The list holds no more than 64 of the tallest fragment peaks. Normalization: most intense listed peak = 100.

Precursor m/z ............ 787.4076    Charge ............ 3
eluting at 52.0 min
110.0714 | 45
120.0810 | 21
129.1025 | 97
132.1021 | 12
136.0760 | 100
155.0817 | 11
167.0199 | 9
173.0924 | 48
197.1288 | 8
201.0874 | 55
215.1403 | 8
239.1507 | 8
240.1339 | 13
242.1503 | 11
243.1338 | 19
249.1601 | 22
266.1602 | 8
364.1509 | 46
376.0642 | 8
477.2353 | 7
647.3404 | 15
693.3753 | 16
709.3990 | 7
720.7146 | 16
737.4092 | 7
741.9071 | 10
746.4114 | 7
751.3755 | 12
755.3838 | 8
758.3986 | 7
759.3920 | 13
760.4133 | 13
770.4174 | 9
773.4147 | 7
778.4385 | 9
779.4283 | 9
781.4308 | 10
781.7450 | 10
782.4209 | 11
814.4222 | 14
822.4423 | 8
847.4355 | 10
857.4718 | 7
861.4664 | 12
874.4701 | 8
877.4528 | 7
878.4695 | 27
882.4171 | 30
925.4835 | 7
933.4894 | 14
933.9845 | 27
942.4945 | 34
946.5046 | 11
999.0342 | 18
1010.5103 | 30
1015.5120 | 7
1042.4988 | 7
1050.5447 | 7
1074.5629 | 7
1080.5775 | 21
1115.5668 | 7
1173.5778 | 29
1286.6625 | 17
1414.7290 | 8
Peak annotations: 132.1021 -> y1+; 751.3755 -> y6+; 882.4171 -> y7+; 1010.5103 -> y8+; 1173.5778 -> y9+; 1286.6625 -> y10+; 1414.7290 -> y11+; 814.4222 -> y13++; 878.4695 -> y14++; 942.4945 -> y15++; 999.0342 -> y16++; 1080.5775 -> y17++; 720.7146 -> y17+++; 201.0874 -> b2+; 364.1509 -> b3+; 477.2353 -> b4+; 847.4355 -> b7+; 946.5046 -> b8+; 1074.5629 -> b9+; 1050.5447 -> b17++; 243.1338 -> y2-H2O+; 933.4894 -> y15-H2O++; 933.9845 -> y15-NH3++; 874.4701 -> b14-H2O++; 173.0924 -> a2+; 781.7450 -> p-NH3+++; 242.1503 -> internal IQ; 136.0760 -> imm Y
What it could be: {"AEYIQKNVQLYKMRNGYEL": "99%"}
Mods: none; Calculated mass: 2359.1995 Da; Mass error: +0.6 ppm; Matched intensity: 57%; Bond coverage: 14 of 18; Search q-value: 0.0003

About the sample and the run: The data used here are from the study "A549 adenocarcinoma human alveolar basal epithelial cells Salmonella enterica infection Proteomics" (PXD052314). Species in the dataset: Escherichia coli and Homo sapiens. Was there a digestion step? No, the peptides were measured without protease treatment. Instrument: Orbitrap Exploris 480 (fragmentation by HCD).